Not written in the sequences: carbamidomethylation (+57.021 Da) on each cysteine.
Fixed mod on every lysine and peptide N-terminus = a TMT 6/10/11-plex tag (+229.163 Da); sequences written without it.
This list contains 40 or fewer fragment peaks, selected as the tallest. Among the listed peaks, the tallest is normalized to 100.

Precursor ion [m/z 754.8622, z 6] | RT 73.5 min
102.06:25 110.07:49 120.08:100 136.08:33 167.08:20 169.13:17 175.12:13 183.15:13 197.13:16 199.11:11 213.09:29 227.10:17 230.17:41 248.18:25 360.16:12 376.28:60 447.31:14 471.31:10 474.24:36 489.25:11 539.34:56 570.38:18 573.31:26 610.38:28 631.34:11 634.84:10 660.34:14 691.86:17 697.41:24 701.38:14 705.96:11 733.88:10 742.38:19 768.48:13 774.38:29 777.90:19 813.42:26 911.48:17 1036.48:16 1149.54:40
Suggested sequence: EDVSNFDPDFIKEEPVLT[Phospho]PIDEGHLPMINQDEFR (0.60); else something else (0.40)
Observed mass: 4523.130 Da
Fragment matches:
| m/z | ion |
|---|---|
| 102.06 | imm. E |
| 110.07 | imm. H |
| 120.08 | imm. F |
| 175.12 | y1 |
| 230.17 | whole tag |
| 360.16 | internal FDP |
| 474.24 | b2 |
| 573.31 | b3 |
| 660.34 | b4 |
| 774.38 | b5 |
| 1036.48 | b7 |
| 1149.54 | y9 |

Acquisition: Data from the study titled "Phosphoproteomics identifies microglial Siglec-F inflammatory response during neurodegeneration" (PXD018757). The sample comes from Mus musculus. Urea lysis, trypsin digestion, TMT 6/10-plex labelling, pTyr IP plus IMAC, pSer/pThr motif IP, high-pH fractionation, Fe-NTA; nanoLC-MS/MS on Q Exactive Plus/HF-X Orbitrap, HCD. Conditions of this sample: method: TMT labelled, phosphopeptide enrichment, LC-MS/MS. Protein digestion was performed with trypsin. Spectra were acquired by HCD fragmentation.